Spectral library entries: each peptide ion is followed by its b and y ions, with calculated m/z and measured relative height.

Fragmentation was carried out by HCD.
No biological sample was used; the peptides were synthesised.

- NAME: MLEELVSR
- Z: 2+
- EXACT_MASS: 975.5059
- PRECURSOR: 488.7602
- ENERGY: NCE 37
175.119  0.39 <y1>
245.132  0.25 <b2>
262.151  0.16 <y2>
361.219  0.16 <y3>
374.174  0.05 <b3>
474.303  0.33 <y4>
603.346  0.46 <y5>
715.370  0.06 <b6>
732.389  1.00 <y6>
845.473  0.32 <y7>

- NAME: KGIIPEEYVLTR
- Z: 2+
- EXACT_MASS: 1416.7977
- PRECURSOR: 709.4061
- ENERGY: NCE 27
175.119  0.03 <y1>
186.124  0.03 <b2>
299.208  0.15 <b3>
389.251  0.01 <y3>
412.292  0.60 <b4>
503.764  0.07 <y8++>
560.306  0.02 <y9++>
651.382  0.03 <y5>
767.430  0.01 <b7>
780.425  0.03 <y6>
909.468  0.03 <y7>
1006.520  1.00 <y8>
1119.604  0.10 <y9>
1232.688  0.02 <y10>
1289.710  0.11 <y11>

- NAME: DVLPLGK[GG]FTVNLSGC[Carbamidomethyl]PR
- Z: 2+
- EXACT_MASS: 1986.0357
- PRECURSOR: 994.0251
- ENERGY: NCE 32
175.119  0.03 <y1>
215.103  0.27 <b2>
272.172  0.09 <y2>
328.187  0.08 <b3>
425.239  0.08 <b4>
432.202  0.02 <y3>
489.224  0.12 <y4>
576.256  0.18 <y5>
595.345  0.01 <b6>
689.340  0.10 <y6>
696.856  0.03 <y11++>
725.367  0.11 <y12++>
781.909  0.05 <y13++>
803.383  0.31 <y7>
830.435  1.00 <y14++>
837.483  0.03 <b7>
886.977  0.19 <y15++>
902.451  0.19 <y8>
984.551  0.02 <b8>
1003.499  0.39 <y9>
1150.567  0.66 <y10>
1392.705  0.13 <y11>
1449.727  0.41 <y12>
1562.811  0.10 <y13>
1659.864  0.33 <y14>